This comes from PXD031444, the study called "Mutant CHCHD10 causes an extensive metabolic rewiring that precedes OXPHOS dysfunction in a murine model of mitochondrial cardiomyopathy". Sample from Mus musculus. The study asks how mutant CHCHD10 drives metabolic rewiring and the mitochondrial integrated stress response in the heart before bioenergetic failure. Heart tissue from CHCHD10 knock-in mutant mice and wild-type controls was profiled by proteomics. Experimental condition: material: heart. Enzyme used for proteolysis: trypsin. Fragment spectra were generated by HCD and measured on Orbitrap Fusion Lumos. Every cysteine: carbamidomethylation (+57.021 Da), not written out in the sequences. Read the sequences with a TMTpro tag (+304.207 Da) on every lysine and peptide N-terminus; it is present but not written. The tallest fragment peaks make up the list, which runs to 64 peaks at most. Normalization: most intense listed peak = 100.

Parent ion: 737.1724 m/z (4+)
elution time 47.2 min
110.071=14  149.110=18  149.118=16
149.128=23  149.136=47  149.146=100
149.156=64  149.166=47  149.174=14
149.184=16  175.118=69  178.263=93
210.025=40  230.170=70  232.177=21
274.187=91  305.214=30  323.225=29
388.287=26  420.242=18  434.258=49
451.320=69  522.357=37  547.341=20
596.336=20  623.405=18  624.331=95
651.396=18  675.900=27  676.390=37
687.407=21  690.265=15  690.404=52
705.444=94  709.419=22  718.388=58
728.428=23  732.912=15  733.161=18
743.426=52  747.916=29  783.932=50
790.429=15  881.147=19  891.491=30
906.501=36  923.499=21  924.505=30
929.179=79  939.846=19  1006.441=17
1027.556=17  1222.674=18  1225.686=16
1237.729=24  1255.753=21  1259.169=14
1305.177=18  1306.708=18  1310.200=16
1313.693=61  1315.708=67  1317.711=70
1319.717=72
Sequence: EIENQKTDAASKPFAEVR
Certainty: very strong, 99%
Close rivals: -
Modifications: only the fixed ones
Calculated monoisotopic mass: 2944.6440 Da
Precursor error: +5.6 ppm
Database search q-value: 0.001
Protein's organism: Mus musculus
Observed mass: 2944.660 Da
What each peak is:
175.118 → y1
274.187 → y2
305.214 → intact tag
434.258 → b1
547.341 → b2
675.900 → b6^2
676.390 → b3
690.404 → y10^2
718.388 → y6
732.912 → prec-17^4
733.161 → prec-17^4 isotope
743.426 → b12^3
747.916 → y11^2
783.932 → b8^2
790.429 → b4
891.491 → b16^3
924.505 → b17^3
1237.729 → y8